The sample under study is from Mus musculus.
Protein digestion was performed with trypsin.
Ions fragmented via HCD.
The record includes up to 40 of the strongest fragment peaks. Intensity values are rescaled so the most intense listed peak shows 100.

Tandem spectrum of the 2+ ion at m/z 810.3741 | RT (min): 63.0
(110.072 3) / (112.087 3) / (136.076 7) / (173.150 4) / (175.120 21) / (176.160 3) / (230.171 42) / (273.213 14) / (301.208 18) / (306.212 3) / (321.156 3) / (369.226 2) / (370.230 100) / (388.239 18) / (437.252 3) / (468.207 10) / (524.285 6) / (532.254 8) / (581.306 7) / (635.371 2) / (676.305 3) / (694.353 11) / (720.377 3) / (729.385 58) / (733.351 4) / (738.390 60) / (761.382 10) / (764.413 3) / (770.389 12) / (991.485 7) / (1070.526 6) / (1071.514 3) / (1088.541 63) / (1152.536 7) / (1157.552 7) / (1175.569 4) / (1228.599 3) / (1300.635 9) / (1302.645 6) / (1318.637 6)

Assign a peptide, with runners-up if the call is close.
[TMT6plex]-AS[Phospho]PPAESM[Oxidation]SVYR - 99%

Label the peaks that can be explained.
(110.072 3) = unknown / (112.087 3) = R-NH3 immonium / (136.076 7) = Y immonium / (173.150 4) = unknown / (175.120 21) = y1 / (176.160 3) = unknown / (230.171 42) = cleaved tag / (273.213 14) = a1 / (301.208 18) = b1 / (306.212 3) = unknown / (321.156 3) = y2-NH3 / (369.226 2) = unknown / (370.230 100) = b2-H3PO4 / (388.239 18) = unknown / (437.252 3) = y3 / (468.207 10) = b2 / (524.285 6) = y4 / (532.254 8) = unknown / (581.306 7) = unknown / (635.371 2) = b5-H3PO4 / (676.305 3) = unknown / (694.353 11) = y6-CH4SO / (720.377 3) = unknown / (729.385 58) = unknown / (733.351 4) = b5 / (738.390 60) = unknown / (761.382 10) = precursor-H3PO4 2+ / (764.413 3) = b6-H3PO4 / (770.389 12) = unknown / (991.485 7) = y9-CH4SO / (1070.526 6) = unknown / (1071.514 3) = unknown / (1088.541 63) = y10-CH4SO / (1152.536 7) = y10 / (1157.552 7) = unknown / (1175.569 4) = unknown / (1228.599 3) = unknown / (1300.635 9) = unknown / (1302.645 6) = unknown / (1318.637 6) = unknown

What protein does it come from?
Protein TANC2 (Tanc2, A2A690), residues 1548 to 1559.

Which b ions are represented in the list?
b1, b2 and b5.

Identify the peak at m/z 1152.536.
The identity of the m/z 1152.536 peak is y10: the last 10 residues (PPAESMSVYR), charge 1+.